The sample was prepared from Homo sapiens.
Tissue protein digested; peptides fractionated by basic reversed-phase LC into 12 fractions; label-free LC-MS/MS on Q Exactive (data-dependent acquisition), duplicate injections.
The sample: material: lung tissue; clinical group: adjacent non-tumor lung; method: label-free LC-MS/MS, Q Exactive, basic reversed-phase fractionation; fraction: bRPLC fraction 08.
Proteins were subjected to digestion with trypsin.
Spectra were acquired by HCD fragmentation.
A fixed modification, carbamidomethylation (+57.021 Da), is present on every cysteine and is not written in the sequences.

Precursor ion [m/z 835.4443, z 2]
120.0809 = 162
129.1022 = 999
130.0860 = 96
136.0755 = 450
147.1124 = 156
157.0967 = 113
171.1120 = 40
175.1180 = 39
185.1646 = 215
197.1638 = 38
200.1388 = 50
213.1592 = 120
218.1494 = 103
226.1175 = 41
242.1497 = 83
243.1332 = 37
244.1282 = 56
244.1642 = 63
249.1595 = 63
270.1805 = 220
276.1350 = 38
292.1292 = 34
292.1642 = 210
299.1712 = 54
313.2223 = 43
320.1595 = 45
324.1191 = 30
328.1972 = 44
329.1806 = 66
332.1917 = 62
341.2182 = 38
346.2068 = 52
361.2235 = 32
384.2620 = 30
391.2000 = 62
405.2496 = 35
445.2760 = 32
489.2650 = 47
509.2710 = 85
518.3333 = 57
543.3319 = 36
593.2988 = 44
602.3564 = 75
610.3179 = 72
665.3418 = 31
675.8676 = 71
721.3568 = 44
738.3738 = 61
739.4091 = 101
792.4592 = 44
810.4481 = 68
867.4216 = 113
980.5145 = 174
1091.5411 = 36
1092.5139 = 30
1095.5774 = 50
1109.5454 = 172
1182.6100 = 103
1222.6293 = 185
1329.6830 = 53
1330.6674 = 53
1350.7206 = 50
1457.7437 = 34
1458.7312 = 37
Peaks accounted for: y1 = 147.1124; y2 = 218.1494; y3 = 346.2068; y4 = 509.2710; y5 = 610.3179; y6 = 738.3738; y7 = 867.4216; y9 = 1109.5454; y10 = 1222.6293; y11 = 1350.7206; y11^2+ = 675.8676; b1 = 157.0967; b2 = 320.1595; y1-17 = 130.0860; y2-18 = 200.1388; y3-18 = 328.1972; y3-17 = 329.1806; y6-17 = 721.3568; y9-18 = 1091.5411; y9-17 = 1092.5139; b4-18 = 543.3319; a1 = 129.1022; a2 = 292.1642; internal LE = 243.1332; internal YQ = 292.1292; internal YKL = 405.2496; Y immonium = 136.0755
Putative peptide: (carb)-LYKLELEQTYQAK 99%
PTMs: carbamylation on the N-terminus
Monoisotopic mass: 1668.8723 Da
Mass error: +1.1 ppm
Cleavages seen: 11 of 12
Protein's organism: Homo sapiens
Observed mass: 1668.874 Da